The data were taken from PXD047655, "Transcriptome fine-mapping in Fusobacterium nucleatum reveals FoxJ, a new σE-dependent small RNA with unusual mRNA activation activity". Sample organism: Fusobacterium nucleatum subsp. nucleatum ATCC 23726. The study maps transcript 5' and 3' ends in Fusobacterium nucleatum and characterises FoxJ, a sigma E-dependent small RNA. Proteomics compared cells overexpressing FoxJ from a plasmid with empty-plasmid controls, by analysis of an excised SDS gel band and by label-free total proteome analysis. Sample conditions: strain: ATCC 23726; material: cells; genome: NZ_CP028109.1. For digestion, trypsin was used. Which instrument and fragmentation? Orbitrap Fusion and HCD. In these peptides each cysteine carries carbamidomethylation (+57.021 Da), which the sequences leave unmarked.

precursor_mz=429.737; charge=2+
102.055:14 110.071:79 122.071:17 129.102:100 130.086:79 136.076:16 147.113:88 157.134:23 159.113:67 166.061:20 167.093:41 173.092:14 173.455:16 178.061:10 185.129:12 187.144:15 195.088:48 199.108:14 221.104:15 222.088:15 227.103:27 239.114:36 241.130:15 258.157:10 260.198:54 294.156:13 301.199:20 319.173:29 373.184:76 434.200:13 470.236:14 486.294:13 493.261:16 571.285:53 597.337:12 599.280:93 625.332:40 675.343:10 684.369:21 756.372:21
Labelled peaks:
147.11 y1 +K
260.20 y2 +L
486.29 y4 +PE
258.16 b2 +TR
373.18 b3 +D
470.24 b4 +P
599.28 b5 +E
129.10 y1-H2O
130.09 y1-NH3
241.13 b2-NH3
571.29 a5
102.06 immonium E
Assignment: TRDPELK
Match probability: 98%
Molecular formula: C36H63N11O13
Intensity explained: 47%
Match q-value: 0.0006
Source protein: Single-stranded DNA-binding protein (ssb, Q8RE26)
Protein positions: 11-17
Peptide ends: one end was not made by the enzyme
Residues the ladder does not order: T1-R2